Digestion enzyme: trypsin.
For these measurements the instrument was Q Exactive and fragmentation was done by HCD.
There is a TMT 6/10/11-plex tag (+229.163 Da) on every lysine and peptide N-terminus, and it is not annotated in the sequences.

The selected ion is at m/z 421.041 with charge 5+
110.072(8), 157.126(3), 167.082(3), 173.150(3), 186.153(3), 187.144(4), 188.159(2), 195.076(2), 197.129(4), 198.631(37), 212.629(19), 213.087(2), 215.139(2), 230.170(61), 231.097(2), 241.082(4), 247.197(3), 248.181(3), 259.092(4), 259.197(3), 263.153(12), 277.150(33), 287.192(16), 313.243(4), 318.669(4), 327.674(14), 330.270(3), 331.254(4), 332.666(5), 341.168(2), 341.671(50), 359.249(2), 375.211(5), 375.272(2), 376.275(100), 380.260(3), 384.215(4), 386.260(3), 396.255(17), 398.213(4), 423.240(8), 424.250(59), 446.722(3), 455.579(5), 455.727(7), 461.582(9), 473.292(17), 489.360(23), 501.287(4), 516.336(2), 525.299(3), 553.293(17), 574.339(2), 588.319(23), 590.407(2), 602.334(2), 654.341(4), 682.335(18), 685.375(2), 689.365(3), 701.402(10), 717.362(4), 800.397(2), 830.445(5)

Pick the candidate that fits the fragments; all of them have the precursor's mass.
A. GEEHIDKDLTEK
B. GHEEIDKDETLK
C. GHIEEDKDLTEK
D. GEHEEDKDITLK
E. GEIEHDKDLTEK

The answer is B. The number of matched b and y ions is 8 for A, 14 for B, 8 for C, 8 for D and 6 for E.

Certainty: 0.99
Assignments: [(110.072, "immonium H"), (187.144, "internal TL-CO"), (197.129, "internal TL-H2O"), (212.629, "b2++"), (213.087, "internal ET-H2O"), (215.139, "internal TL"), (230.170, "cleaved tag"), (231.097, "internal ET"), (241.082, "internal EE-H2O"), (259.092, "internal EE"), (259.197, "a1"), (277.150, "b3++"), (287.192, "b1"), (332.666, "b4-H2O++"), (341.671, "b4++"), (359.249, "y1-NH3"), (376.275, "y1"), (396.255, "a2"), (398.213, "b5++"), (423.240, "b7+++"), (424.250, "b2"), (446.722, "b6-H2O++"), (455.727, "b6++"), (461.582, "b8+++"), (473.292, "internal DK"), (489.360, "y2"), (525.299, "a3"), (553.293, "b3"), (588.319, "internal DKD"), (590.407, "y3"), (602.334, "internal KDE"), (654.341, "a4"), (682.335, "b4"), (701.402, "internal IDKD"), (717.362, "internal DKDE")]